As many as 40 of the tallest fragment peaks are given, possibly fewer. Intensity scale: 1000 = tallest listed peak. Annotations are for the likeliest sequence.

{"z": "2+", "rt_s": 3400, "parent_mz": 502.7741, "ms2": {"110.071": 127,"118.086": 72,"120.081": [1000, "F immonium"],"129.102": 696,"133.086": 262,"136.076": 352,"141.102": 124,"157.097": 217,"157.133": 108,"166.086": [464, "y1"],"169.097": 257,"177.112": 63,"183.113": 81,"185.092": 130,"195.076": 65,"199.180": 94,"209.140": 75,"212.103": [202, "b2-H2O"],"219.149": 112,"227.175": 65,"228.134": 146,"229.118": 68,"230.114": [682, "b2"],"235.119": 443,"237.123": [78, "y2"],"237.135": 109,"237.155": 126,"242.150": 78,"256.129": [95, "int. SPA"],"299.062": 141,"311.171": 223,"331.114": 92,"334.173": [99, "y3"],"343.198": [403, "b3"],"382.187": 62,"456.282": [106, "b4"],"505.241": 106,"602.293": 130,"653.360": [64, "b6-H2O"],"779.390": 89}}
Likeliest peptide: TQILQSPAF, 99%
Modifications: none
Intensity explained: 40%
Bond coverage: 6 of 8
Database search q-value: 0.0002
Protein's organism: Homo sapiens
Stretches of unproven order: T1-Q2, Q5-S6

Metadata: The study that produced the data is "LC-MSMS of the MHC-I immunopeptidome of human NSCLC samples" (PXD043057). The sample is from Homo sapiens. Conditions of this sample: material: lung tumor tissue; clinical group: non-small cell lung carcinoma; extract: MHC class I immunoprecipitation (W6/32), eluted peptides. No protease was added before measurement. Instrument of acquisition: orbitrap.